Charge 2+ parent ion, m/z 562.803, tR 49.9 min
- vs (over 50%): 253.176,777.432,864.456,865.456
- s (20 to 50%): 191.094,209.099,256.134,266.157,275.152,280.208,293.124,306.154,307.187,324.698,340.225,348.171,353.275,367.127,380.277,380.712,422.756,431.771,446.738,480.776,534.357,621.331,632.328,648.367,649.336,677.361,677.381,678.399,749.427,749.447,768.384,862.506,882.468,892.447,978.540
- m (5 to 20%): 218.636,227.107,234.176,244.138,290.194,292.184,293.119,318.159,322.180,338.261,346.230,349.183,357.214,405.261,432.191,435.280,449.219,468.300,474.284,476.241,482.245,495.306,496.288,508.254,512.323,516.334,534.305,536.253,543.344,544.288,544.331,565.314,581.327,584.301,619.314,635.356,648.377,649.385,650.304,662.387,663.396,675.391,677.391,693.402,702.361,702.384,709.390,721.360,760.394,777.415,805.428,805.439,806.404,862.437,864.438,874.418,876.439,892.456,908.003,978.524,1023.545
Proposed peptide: DKIRYESLT (90%)
Monoisotopic mass: 1123.5873 Da
Backbone bonds with an ion: 4 of 8
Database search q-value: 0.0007
Precursor neutral mass: 1123.591 Da
Residues whose order the peaks leave open: D1-I3, R4-Y5, L8-T9
Matched peaks: 227.107 = b2-NH3; 357.214 = b3; 446.738 = b7 2+; 449.219 = y4; 495.306 = b4-H2O; 496.288 = b4-NH3; 768.384 = y6; 777.432 = a6; 805.428 = b6; 864.438 = y7-NH3; 864.456 = a7; 865.456 = a7 isotope; 892.456 = b7

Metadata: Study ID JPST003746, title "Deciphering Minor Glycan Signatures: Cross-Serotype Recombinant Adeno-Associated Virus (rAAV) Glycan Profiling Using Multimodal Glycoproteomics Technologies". The proteins had been digested by Asp-N. Measured on timsTOF fleX MALDI-2.